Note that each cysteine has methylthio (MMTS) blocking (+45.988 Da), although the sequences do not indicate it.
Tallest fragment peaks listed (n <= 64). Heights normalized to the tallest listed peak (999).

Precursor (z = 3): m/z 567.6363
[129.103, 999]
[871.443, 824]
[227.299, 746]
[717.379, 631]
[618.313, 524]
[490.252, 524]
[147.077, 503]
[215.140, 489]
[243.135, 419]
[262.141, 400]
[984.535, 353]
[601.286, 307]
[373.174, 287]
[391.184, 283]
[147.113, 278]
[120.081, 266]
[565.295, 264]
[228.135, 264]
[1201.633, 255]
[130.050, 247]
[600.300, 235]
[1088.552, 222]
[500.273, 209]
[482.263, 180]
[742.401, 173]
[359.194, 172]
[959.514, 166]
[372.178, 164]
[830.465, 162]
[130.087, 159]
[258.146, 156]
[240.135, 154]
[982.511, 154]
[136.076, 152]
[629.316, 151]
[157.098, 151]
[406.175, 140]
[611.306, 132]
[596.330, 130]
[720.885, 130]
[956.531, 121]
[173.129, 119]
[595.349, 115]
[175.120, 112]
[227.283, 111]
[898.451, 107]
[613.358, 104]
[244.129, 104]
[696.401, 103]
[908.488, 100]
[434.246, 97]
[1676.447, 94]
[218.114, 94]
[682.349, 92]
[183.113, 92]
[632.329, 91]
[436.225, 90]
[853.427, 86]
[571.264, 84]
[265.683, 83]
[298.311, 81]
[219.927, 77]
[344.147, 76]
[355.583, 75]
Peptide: LEEKLEEIVQVEDK [0.99]
PTMs: none; Chemical formula: C74H125N17O28; Calculated mass: 1699.8880 Da; Mass error: -0.5 ppm; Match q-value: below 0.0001; Order not shown by the fragments: L1-E2
Ion assignments:
129.103: y1-H2O
871.443: b7
717.379: y6
618.313: y5
490.252: y4
215.140: a2
243.135: b2
262.141: y2
984.535: b8
601.286: y5-NH3
373.174: y3-H2O
391.184: y3
147.113: y1
228.135: internal-VQ
1201.633: y10
600.300: y5-H2O
1088.552: y9
500.273: b4
482.263: b4-H2O
742.401: b6
359.194: y6²⁺
959.514: y8
372.178: b3
830.465: y7
130.087: y1-NH3
258.146: internal-EK
240.135: internal-EK-H2O
596.330: b5-NH3
720.885: y12-H2O²⁺
956.531: a8
595.349: b5-H2O
613.358: b5
244.129: y2-H2O
436.225: b7²⁺
853.427: b7-H2O
344.147: internal-VED

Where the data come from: Organism: Arabidopsis thaliana. Sample details: strain: Col-0; material: seedlings, 7-day-old; extract: streptavidin pull-down of biotinylated proteins, on-bead trypsin digest. The protein sample was treated with trypsin for digestion. Instrument = Orbitrap Exploris 480; fragmentation = HCD.